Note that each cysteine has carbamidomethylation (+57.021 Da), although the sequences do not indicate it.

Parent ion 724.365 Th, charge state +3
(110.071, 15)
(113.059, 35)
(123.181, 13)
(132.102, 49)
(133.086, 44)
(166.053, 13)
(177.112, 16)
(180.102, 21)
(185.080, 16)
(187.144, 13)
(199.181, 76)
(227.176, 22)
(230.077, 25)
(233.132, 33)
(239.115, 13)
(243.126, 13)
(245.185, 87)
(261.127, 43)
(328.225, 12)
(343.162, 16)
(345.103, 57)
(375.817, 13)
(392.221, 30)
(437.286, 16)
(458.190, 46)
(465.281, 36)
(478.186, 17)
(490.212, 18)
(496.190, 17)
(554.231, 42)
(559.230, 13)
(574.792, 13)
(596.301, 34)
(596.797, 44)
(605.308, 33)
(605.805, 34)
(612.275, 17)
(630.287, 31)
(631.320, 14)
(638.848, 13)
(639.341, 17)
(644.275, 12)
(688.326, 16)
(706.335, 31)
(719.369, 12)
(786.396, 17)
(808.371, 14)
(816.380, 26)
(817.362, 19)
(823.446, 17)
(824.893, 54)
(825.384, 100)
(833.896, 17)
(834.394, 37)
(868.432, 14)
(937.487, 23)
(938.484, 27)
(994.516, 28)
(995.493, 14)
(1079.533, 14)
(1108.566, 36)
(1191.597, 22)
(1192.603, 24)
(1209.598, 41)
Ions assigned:
132.102	y1
245.185	y2
392.221	y3
227.176	b2
328.225	b3
465.281	b4
823.446	b7
937.487	b8
994.516	b9
1108.566	b10
1209.598	b11
605.308	b11++
719.369	b13++
833.896	b15++
1191.597	b11-H2O
596.301	b11-H2O++
596.797	b11-NH3++
824.893	b15-H2O++
825.384	b15-NH3++
199.181	a2
437.286	a4
230.077	internal DN
233.132	internal IM(+15.99)-CO
239.115	internal TH
261.127	internal IM(+15.99)
343.162	internal LDN
345.103	internal DND
458.190	internal LDND
644.275	internal PNFNGN
110.071	imm(H)
605.805	b11++ M+1
938.484	b8 M+1
1192.603	b11-H2O M+1
Candidate peptides:
  IITHPNFNGNTLDNDIM(+15.99)LI: high, 99%
Mods: oxidation on M17; Chemical formula: C95H151N25O31S; Theoretical neutral mass: 2170.0729 Da; Matched intensity: 65%; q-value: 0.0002; Order not fixed by the main ion series: P5-F7, L12-D13, N14-D15

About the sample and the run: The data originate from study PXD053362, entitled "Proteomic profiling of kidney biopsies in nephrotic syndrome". The sample was prepared from Homo sapiens. Conditions of this sample: material: laser-microdissected kidney biopsy tissue (FFPE); clinical group: idiopathic nephrotic syndrome. Proteins were subjected to digestion with trypsin. Spectra were acquired by HCD fragmentation; the instrument was Orbitrap Exploris 480.